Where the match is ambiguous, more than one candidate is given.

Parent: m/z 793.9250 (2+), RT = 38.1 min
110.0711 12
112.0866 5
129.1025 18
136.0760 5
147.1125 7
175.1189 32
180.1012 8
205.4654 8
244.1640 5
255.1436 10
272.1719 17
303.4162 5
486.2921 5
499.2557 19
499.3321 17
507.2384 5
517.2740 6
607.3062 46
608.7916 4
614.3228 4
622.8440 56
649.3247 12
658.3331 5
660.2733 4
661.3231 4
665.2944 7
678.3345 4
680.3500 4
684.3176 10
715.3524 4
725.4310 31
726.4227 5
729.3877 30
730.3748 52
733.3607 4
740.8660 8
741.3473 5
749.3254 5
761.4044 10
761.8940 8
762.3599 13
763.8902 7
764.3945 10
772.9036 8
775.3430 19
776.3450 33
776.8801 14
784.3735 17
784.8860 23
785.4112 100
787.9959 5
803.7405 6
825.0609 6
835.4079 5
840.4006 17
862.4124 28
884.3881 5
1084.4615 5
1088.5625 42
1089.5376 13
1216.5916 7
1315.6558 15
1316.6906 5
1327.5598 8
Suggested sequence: NLDRPHEPEKVPR
Reliability: 99%
Calculated mass: 1585.8325 Da | Cleavages seen: 9 of 12 | Protein match: Actin-binding protein WASF1 (WASF1, Q92558) | Location: 183-195 | Precursor neutral mass: 1585.835 Da
Identified fragments: parent-NH3^2 (785.4112), y10^2 (622.8440), y9 (1088.5625), y1 (175.1189), y6 (725.4310), b7 (862.4124), b4 (499.2557), y4 (499.3321), y2 (272.1719), b11 (1315.6558), imm. H (110.0711), b11-H2O^2 (649.3247), y2-NH3 (255.1436), b10 (1216.5916), b11^2 (658.3331), imm. R-NH3 (112.0866), b10^2 (608.7916), b6 (733.3607), y11^2 (680.3500), y10-NH3^2 (614.3228), b6-H2O (715.3524)

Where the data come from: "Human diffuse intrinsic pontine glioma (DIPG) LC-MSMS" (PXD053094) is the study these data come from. Derived from Homo sapiens. Proteins were cut into peptides with trypsin. Acquired on Q Exactive HF with HCD.